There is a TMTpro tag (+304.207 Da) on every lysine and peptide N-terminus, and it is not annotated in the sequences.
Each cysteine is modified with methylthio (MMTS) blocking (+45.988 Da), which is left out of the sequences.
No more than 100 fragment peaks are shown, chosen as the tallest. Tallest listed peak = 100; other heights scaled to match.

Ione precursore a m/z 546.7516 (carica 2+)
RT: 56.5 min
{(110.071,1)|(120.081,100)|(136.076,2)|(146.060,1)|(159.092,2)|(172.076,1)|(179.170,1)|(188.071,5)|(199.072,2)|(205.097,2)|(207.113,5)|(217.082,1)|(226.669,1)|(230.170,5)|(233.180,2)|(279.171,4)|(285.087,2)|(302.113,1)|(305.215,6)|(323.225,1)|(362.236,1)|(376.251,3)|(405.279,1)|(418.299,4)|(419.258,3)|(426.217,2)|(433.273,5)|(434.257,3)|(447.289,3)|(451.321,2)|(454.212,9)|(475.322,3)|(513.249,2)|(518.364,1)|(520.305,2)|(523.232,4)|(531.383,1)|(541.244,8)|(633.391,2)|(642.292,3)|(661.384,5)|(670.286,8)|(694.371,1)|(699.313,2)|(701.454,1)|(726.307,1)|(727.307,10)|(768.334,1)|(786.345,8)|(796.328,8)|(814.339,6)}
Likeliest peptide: CSEGSFL - 0.90
Mods: only the fixed ones | Calculated mass: 1091.4952 Da | Error: -6.0 ppm | Share of listed intensity explained: 70% | Cleavages seen: 5 of 6 | Termini: one end was not made by the enzyme | Order not fixed by the main ion series: F6-L7
Interpreted peaks:
| m/z | ion |
|---|---|
| 120.081 | imm F |
| 199.072 | int(SE-H2O) |
| 217.082 | int(SE) |
| 279.171 | y2 |
| 305.215 | intact tag |
| 426.217 | a1 |
| 454.212 | b1 |
| 513.249 | a2 |
| 523.232 | b2-H2O |
| 541.244 | b2 |
| 642.292 | a3 |
| 670.286 | b3 |
| 699.313 | a4 |
| 727.307 | b4 |
| 786.345 | a5 |
| 796.328 | b5-H2O |
| 814.339 | b5 |

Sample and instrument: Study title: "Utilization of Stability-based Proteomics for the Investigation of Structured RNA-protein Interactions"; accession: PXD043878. Species sampled: Homo sapiens. The protease here was trypsin. Recorded with HCD fragmentation (instrument: Orbitrap Exploris 480).